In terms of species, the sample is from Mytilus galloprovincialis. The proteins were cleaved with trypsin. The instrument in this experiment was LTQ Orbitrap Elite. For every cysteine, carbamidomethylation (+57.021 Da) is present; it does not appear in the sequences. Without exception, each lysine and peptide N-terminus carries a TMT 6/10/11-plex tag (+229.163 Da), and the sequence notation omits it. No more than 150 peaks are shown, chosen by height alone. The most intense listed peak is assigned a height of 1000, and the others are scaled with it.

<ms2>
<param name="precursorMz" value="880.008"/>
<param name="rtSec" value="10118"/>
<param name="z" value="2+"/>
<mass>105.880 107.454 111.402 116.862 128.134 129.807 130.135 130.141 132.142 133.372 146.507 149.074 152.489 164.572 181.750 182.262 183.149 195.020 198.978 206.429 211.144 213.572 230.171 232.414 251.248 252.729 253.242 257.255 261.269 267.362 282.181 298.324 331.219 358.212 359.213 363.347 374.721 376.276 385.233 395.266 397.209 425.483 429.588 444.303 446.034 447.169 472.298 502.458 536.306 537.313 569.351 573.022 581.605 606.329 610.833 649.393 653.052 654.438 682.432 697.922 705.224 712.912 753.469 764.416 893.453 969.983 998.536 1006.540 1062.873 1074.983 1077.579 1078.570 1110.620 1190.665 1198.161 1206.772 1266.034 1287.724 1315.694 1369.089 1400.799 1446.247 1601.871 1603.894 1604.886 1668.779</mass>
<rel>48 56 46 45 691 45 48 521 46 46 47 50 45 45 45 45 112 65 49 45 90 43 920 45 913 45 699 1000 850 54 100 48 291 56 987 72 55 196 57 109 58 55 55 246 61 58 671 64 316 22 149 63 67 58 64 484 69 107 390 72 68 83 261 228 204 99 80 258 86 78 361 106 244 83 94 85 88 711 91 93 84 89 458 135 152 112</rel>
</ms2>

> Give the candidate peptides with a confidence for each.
{"ELPIALEDICK": 0.99}

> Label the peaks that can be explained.
b1	359.21
intact tag	230.17
y9	1287.72
reporter	128.13
b2	472.30
reporter	130.14
y3	649.39
b4	682.43
y7	1077.58
y2	536.31
a1	331.22
b5	753.47
y6	1006.54
a2	444.30
b8	1110.62
y4	764.42
y5	893.45
y1	376.28
b3	569.35
internal LP-CO	183.15
internal LPIA	395.27
a4	654.44
internal PIA	282.18
internal LP	211.14
y10	1400.80
y8	1190.67
reporter	130.14
y2 13C	537.31